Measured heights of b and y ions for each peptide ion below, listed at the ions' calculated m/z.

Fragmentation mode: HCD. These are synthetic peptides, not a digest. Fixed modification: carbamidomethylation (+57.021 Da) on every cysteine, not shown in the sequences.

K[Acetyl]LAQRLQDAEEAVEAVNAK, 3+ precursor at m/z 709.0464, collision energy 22
147.113, 40 y1
218.150, 30 y2
284.197, 120 b2
332.193, 160 y3
355.234, 40 b3
365.708, 50 y7^2
431.261, 130 y4
440.772, 120 b7^2
465.748, 30 y9^2
483.293, 10 b4
498.285, 180 b8^2
502.298, 210 y5
530.269, 30 y10^2
533.804, 240 b9^2
598.325, 510 b10^2
631.341, 530 y6
639.394, 10 b5
662.846, 780 b11^2
698.365, 1000 b12^2
730.409, 460 y7
747.899, 310 b13^2
752.478, 50 b6
801.446, 370 y8
812.420, 260 b14^2
821.923, 50 y15^2
847.939, 210 b15^2
880.536, 70 b7
885.953, 80 y16^2
897.473, 130 b16^2
921.471, 500 y17^2
930.489, 260 y9
954.495, 10 b17^2
978.013, 40 y18^2
990.013, 60 b18^2
995.563, 40 b8
1059.532, 130 y10
1066.600, 70 b9
1130.569, 40 y11
1195.643, 60 b10
1245.596, 70 y12
1324.686, 10 b11
1395.723, 30 b12

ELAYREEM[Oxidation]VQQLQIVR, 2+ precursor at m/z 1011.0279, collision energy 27
175.119, 1000 y1
243.134, 97 b2
274.187, 140 y2
314.171, 75 b3
387.271, 204 y3
515.330, 172 y4
628.414, 97 y5
633.336, 247 b5
697.324, 172 b11^2
753.867, 151 b12^2
756.473, 204 y6
762.378, 140 b6
817.896, 161 b13^2
854.446, 108 y13^2
874.438, 108 b14^2
884.531, 226 y7
891.421, 409 b7
946.507, 925 y15^2
983.600, 140 y8
1130.635, 237 y9
1137.525, 151 b9
1259.678, 97 y10
1265.583, 97 b10
1388.720, 108 y11
1506.726, 140 b12
1846.937, 151 b15

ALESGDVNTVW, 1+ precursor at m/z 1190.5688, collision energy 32
185.128, 360 b2
205.097, 110 y1
304.166, 170 y2
314.171, 350 b3
401.203, 130 b4
573.251, 1000 b6
672.320, 770 b7
786.363, 160 b8
887.411, 290 b9
986.479, 140 b10

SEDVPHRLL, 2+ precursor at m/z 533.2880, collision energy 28
132.102, 30 y1
217.082, 120 b2
245.186, 20 y2
269.677, 10 y4^2
318.203, 160 y5^2
332.109, 590 b3
367.737, 50 y6^2
401.287, 50 y3
411.199, 30 b7^2
425.251, 50 y7^2
431.177, 80 b4
467.741, 50 b8^2
489.772, 20 y8^2
538.346, 60 y4
635.399, 1000 y5
734.467, 60 y6
821.390, 30 b7
849.494, 150 y7

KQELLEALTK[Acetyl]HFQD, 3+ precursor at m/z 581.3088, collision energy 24
134.045, 170 y1
262.103, 40 y2
306.689, 70 b5^2
371.211, 180 b6^2
406.729, 290 b7^2
409.196, 120 y6^2
463.271, 50 b8^2
465.738, 150 y7^2
499.287, 200 b4
501.256, 40 y8^2
513.795, 130 b9^2
546.231, 170 y4
612.372, 290 b5
667.377, 180 b11^2
678.862, 30 y11^2
716.336, 210 y5
740.912, 380 b12^2
741.414, 690 b6
804.941, 500 b13^2
812.451, 1000 b7
817.384, 720 y6
925.535, 200 b8
930.468, 210 y7
1001.505, 130 y8

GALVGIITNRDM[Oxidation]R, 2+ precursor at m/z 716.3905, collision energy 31
175.119, 140 y1
242.150, 260 b3
322.154, 830 y2
341.218, 50 b4
398.240, 90 b5
461.232, 20 y7^2
511.324, 70 b6
517.774, 20 y8^2
546.285, 20 y9^2
595.819, 30 y10^2
624.408, 20 b7
652.361, 10 y11^2
687.880, 20 y12^2
808.373, 20 y6
921.457, 30 y7
995.600, 10 b10
1091.563, 30 y9
1110.627, 1000 b11

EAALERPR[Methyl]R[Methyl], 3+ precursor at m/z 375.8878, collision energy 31
189.135, 860 y1
201.087, 180 b2
228.656, 180 y3^2
272.124, 40 b3
306.706, 290 y4^2
371.228, 220 y5^2
385.208, 20 b4
427.770, 350 y6^2
456.304, 80 y3
463.288, 1000 y7^2
469.264, 430 b8^2
498.807, 600 y8^2
670.352, 20 b6

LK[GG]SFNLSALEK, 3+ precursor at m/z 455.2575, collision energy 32
147.113, 250 y1
230.642, 30 y4^2
276.155, 320 y2
352.690, 50 b5^2
356.229, 150 b2
389.239, 340 y3
443.261, 100 b3
460.277, 620 y4
547.309, 1000 y5
590.330, 160 b4
660.393, 180 y6
704.373, 420 b5
774.436, 60 y7
817.457, 60 b6

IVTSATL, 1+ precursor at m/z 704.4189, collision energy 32
132.102, 20 y1
213.160, 1000 b2
233.150, 590 y2
304.187, 100 y3
314.207, 370 b3
391.219, 50 y4
401.239, 100 b4
472.277, 130 b5
492.266, 130 y5
573.324, 160 b6

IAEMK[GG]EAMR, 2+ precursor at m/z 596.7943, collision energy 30
175.119, 240 y1
185.128, 620 b2
306.159, 110 y2
314.171, 330 b3
374.692, 100 y5^2
377.197, 270 y3
440.212, 320 y6^2
445.212, 30 b4
504.734, 140 y7^2
506.239, 450 y4
540.252, 480 y8^2
687.349, 50 b5
748.377, 630 y5
879.418, 720 y6
1008.460, 1000 y7
1079.497, 660 y8